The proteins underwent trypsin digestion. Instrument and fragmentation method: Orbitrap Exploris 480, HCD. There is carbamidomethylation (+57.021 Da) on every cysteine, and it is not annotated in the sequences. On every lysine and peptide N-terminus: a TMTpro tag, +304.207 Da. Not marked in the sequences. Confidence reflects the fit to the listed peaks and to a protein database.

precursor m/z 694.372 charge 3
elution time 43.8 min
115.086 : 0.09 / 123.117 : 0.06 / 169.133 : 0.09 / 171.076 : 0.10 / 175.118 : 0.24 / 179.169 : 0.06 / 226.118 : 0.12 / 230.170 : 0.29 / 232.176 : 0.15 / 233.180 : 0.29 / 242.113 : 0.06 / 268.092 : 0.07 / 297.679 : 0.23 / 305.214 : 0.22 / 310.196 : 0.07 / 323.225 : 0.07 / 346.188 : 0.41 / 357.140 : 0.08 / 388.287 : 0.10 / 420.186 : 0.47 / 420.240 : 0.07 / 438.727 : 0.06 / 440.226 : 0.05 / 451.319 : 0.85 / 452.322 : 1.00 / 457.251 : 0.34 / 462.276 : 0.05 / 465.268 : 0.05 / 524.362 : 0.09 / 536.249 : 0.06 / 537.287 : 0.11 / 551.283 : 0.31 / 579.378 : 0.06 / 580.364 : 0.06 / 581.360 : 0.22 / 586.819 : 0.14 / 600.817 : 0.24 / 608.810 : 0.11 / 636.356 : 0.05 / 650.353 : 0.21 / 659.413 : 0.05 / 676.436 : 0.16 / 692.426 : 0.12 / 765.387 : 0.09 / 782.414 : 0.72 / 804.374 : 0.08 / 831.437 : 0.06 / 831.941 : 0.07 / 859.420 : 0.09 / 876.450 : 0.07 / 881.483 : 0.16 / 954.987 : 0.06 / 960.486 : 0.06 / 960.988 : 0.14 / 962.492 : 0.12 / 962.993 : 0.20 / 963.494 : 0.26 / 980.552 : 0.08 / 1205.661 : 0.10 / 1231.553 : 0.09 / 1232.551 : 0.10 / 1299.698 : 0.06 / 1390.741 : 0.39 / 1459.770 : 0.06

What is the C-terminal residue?
R, that is, arginine.

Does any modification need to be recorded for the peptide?
No modification to report.

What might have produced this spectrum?
DRDGQPQVVPVEGPQR - secure

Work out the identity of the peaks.
y7 782.414
b3++ 346.188
y13 1390.741
y4 457.251
b7++ 551.283
y1 175.118
b8++ 600.817
intact tag 305.214
b9++ 650.353
y8 881.483
y11 1205.661
b5-NH3 859.420
y7-NH3 765.387
y9 980.552
y15++ M+1 831.941
b1 420.240
b5 876.450
b5++ 438.727
y15++ 831.437
b9 1299.698
y4-NH3 440.226

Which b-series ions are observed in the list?
b1, b3, b5, b7, b8 and b9.

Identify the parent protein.
Tenascin-X (TNXB, P22105), residues 1098 to 1113.

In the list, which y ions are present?
y1, y4, y7, y8, y9, y11, y13 and y15.